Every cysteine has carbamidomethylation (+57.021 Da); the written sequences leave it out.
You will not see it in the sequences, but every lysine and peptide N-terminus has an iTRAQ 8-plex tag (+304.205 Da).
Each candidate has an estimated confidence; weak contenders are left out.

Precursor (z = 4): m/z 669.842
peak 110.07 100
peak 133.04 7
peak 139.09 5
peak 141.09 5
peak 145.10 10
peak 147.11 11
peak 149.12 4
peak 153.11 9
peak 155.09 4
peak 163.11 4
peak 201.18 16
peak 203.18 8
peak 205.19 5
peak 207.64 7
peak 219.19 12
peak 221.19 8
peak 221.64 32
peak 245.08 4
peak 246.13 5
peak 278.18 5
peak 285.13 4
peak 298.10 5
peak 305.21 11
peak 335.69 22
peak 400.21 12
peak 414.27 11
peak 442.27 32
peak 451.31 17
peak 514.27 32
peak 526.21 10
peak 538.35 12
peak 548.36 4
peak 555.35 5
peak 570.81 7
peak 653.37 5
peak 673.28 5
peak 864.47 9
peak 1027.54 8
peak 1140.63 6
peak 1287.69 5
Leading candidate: HLN[+0.9840]EIDLFHCIDPNDSK (99%)
PTMs: deamidation on N3 | Bonds covered: 11 of 16 | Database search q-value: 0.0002 | Stretches of unproven order: I5-D6, H9-D12, P13-N14
Assigned peaks: 451.31 is y_1; 538.35 is y_2; 653.37 is y_3; 864.47 is y_5; 442.27 is b_1; 221.64 is b_1(2+); 555.35 is b_2; 278.18 is b_2(2+); 335.69 is b_3(2+); 400.21 is b_4(2+); 1027.54 is b_6; 514.27 is b_6(2+); 1140.63 is b_7; 570.81 is b_7(2+); 1287.69 is b_8; 414.27 is a_1; 245.08 is internal N[+0.9840]E; 285.13 is internal FH; 298.10 is internal HC; 526.21 is internal HCID; 110.07 is immonium H; 133.04 is immonium C(cam); 305.21 is whole tag

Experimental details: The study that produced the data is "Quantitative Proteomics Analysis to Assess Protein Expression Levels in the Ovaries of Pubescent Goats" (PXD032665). Sample from Capra hircus. The sample: strain: Anhui white goat; material: ovary; itraq mix: prepubertal and pubertal ovaries. Proteins were digested with trypsin. MS/MS acquired on Q Exactive HF.